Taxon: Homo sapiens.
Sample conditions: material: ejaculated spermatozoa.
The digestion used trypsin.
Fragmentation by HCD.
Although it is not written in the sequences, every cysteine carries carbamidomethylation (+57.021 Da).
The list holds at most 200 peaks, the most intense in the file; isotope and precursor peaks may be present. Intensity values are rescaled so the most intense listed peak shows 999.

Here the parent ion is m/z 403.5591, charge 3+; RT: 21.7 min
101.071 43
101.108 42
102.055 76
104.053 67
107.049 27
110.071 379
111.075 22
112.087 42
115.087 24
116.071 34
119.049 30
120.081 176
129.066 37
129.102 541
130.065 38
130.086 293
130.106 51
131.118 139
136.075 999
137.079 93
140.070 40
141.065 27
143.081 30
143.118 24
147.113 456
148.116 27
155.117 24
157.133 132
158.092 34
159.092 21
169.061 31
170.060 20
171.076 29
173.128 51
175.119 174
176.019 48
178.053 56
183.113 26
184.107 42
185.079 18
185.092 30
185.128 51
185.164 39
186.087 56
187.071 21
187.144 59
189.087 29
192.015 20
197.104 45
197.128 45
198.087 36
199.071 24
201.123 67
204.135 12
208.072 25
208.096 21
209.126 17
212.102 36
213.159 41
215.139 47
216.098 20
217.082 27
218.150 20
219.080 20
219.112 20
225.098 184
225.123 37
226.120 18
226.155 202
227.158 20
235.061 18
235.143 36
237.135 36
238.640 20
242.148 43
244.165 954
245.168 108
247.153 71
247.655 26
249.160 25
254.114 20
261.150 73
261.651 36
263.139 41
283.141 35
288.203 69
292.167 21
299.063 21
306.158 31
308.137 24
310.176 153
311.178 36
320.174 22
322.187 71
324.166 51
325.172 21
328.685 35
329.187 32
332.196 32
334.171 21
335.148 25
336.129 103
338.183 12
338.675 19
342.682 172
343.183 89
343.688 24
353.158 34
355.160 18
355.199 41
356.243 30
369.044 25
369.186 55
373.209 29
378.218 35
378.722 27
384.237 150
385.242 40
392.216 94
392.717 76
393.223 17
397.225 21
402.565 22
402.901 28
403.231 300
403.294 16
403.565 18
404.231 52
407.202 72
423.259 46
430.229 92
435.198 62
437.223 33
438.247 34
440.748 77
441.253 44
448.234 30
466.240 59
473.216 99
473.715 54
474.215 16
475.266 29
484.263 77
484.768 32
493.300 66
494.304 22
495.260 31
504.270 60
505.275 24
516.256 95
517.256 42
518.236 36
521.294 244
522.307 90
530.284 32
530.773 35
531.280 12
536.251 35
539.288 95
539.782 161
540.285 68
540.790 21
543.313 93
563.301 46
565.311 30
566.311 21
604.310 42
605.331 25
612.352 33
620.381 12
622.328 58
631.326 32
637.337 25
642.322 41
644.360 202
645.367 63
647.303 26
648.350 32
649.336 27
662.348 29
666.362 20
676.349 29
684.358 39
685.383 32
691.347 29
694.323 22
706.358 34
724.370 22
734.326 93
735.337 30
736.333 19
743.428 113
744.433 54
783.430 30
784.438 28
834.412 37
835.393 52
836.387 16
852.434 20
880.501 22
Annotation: 101.071 = immonium Q, 101.108 = immonium K, 102.055 = immonium E, 110.071 = immonium H, 111.075 = immonium H+i, 129.102 = y1-H2O, 130.086 = y1-NH3, 130.106 = y1-H2O+i, 147.113 = y1, 148.116 = y1+i, 225.123 = b2-NH3, 226.155 = y2-H2O, 227.158 = y2-H2O+i, 242.148 = b2, 244.165 = y2, 245.168 = y2+i, 306.158 = internal SHV-H2O, 320.174 = internal HVT-H2O, 324.166 = internal SHV, 325.172 = internal SHV+i, 335.148 = internal QSH-H2O, 338.183 = internal HVT, 353.158 = internal QSH, 355.199 = y3-H2O, 373.209 = y3, 430.229 = y4, 438.247 = a4, 440.748 = y8²⁺, 441.253 = y8²⁺+i, 448.234 = b4-H2O, 466.240 = b4, 484.263 = y9²⁺, 484.768 = y9²⁺+i, 539.288 = y10-H2O²⁺, 539.782 = y10-NH3²⁺, 540.285 = y10-NH3²⁺+i, 540.790 = y10-NH3²⁺+2i, 543.313 = y5, 565.311 = b5, 566.311 = b5+i, 644.360 = y6, 645.367 = y6+i, 648.350 = b6-H2O, 649.336 = b6-NH3, 666.362 = b6, 743.428 = y7, 744.433 = y7+i
Proposed peptide: LQSHVTLGEPK
Certainty: 99%
Mods: none
Elemental formula: C53H89N15O17
Precursor mass error: -0.5 ppm
Bonds covered: 9 of 10
Species: Homo sapiens
Observed mass: 1207.655 Da
Residues the ladder does not order: L1-Q2